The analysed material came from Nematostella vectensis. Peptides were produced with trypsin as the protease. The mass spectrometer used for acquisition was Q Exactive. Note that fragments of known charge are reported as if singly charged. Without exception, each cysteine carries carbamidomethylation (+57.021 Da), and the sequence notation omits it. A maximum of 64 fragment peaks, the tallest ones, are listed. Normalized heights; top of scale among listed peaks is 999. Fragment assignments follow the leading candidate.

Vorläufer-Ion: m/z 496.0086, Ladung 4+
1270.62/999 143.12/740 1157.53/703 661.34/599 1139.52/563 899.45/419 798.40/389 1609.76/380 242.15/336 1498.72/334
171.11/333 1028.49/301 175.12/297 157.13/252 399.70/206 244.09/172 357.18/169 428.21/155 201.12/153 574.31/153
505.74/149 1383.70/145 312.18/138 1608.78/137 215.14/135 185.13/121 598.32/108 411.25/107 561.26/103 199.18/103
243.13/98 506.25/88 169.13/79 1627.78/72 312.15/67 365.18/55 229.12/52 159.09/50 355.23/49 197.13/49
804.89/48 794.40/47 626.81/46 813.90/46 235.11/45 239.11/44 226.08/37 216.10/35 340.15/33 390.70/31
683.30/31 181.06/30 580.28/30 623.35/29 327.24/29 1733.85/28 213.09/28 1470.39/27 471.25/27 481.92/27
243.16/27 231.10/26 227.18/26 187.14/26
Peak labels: 1270.62 -> y10, 143.12 -> a2, 1157.53 -> y9, 661.34 -> y5, 1139.52 -> y9-H2O, 899.45 -> y7, 798.40 -> y6, 1609.76 -> y13-NH3, 242.15 -> b3, 1498.72 -> y12, 171.11 -> b2, 1028.49 -> y8, 175.12 -> y1, 157.13 -> int. LA-CO, 399.70 -> y6++, 244.09 -> int. QD, 357.18 -> int. LQD, 428.21 -> int. ALQD, 201.12 -> int. DI-CO, 574.31 -> y4, 505.74 -> y8-H2O++, 1383.70 -> y11, 1608.78 -> y13-H2O, 215.14 -> int. LE-CO, 185.13 -> int. LA, 598.32 -> b6, 411.25 -> y3, 199.18 -> int. IL-CO, 243.13 -> int. LE, 229.12 -> int. DI, 355.23 -> b4, 804.89 -> y13-H2O++, 626.81 -> y10-H2O++, 813.90 -> y13++, 239.11 -> int. TH, 216.10 -> int. QD-CO, 390.70 -> y6-H2O++, 327.24 -> a4, 213.09 -> int. ET-H2O, 231.10 -> int. ET, 227.18 -> int. IL
Interpretation: GLALQDILEETHSYVHR, secure
Precursor mass error: -0.6 ppm; Matched intensity: 89%; Bond coverage: 14 of 16; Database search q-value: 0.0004; Precursor neutral mass: 1980.005 Da